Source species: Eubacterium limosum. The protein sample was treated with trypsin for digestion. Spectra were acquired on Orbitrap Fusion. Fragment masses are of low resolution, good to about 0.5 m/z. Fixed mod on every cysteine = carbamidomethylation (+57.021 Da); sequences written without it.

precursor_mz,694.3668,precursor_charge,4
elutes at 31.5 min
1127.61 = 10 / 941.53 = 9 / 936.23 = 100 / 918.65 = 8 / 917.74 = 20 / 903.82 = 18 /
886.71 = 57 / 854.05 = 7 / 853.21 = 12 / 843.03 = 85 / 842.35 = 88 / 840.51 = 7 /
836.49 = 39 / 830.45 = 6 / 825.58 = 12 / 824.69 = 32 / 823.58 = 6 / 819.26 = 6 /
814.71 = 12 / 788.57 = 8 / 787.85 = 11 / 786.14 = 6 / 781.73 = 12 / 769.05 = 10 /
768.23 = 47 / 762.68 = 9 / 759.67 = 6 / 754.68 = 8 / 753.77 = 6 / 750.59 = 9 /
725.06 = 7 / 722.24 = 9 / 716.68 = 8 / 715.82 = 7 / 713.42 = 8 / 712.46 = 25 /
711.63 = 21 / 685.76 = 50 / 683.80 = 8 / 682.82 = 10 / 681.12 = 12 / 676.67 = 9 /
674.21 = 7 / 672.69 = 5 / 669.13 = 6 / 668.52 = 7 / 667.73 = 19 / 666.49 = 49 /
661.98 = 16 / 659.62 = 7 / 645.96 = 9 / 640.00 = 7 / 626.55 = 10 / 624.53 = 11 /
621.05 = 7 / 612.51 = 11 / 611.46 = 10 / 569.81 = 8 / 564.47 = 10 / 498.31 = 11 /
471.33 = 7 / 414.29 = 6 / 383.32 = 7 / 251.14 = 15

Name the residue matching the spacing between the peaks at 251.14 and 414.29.
The separation is 163.15, consistent with tyrosine (Y) at residue mass 163.06.

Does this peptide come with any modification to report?
None.

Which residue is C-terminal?
Lysine (K)

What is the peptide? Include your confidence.
IHYSQGVDHTILGLIGETQTIDVHK
Match confidence: 99%
Close rivals: none found

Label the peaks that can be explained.
383.32 y3
498.31 y4
611.46 y5
712.46 y6
840.51 y7
941.53 y8
1127.61 y10
564.47 y10++
621.05 y11++
762.68 y14++
819.26 y15++
787.85 y22+++
842.35 y23+++
251.14 b2
414.29 b3
569.81 b10++
626.55 b11++
711.63 b13++
768.23 b14++
824.69 b15++
853.21 b16++
917.74 b17++
645.96 b18+++
722.24 b20+++
713.42 y6 iso1

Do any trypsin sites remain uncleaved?
Count: 0.

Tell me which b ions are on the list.
b2, b3, b10, b11, b13, b14, b15, b16, b17, b18 and b20.

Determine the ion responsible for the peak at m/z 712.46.
The peak at m/z 712.46 comes from y6, that is, the last 6 residues (TIDVHK), charge 1+.

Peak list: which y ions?
y3, y4, y5, y6, y7, y8, y10, y11, y14, y15, y22 and y23.